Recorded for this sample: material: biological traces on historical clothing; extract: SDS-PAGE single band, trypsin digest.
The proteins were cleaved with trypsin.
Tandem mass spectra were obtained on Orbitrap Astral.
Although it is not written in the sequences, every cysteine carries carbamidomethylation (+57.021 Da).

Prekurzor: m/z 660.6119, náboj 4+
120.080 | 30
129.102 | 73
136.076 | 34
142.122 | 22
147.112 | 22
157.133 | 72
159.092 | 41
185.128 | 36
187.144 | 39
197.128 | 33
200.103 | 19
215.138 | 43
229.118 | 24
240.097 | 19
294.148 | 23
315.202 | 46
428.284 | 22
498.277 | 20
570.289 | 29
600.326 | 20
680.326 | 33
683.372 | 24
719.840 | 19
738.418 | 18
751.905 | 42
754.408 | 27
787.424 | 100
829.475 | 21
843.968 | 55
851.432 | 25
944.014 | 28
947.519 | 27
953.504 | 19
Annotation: 787.424 y14 2+; 129.102 y1-H2O; 157.133 a2; 843.968 y15 2+; 751.905 y13 2+; 185.128 b2; 570.289 b5; 947.519 y8; 754.408 b7; 683.372 b6; 147.112 y1; 953.504 b9; 200.103 AQ internal
Proposed peptides:
1. ALEQQLAAQLAELEALKNDDSLKK | 0.90
Mods: none
Precursor error: +0.3 ppm
Explained intensity: 49%
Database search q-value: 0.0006
Order not shown by the fragments: A1-L2, E3-Q5, A8-Q9, E12-L16, K17-K23